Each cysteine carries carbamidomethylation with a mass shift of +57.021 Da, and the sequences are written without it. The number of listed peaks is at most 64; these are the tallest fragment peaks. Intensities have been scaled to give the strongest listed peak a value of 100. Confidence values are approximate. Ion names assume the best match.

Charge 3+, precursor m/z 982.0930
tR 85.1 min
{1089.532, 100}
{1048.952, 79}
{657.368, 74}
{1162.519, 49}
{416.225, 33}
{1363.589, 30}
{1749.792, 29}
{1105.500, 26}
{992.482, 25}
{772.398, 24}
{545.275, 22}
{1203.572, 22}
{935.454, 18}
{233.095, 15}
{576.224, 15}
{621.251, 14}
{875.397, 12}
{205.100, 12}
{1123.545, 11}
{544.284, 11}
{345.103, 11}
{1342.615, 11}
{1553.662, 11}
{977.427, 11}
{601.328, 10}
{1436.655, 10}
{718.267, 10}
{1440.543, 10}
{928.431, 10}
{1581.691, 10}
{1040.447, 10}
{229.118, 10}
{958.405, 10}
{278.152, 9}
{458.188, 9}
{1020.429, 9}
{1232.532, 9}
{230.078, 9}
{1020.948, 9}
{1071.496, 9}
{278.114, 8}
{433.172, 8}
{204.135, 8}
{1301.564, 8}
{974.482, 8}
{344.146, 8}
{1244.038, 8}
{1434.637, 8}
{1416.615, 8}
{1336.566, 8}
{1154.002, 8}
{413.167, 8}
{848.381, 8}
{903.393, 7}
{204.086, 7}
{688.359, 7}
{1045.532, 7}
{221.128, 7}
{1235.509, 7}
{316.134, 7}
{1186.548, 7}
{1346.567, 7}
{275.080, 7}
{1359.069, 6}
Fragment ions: -
Candidate sequences: no reliable match

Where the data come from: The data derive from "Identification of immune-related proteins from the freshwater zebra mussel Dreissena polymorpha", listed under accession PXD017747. Sample: Dreissena polymorpha. Protease: trypsin. The data come from Q Exactive HF.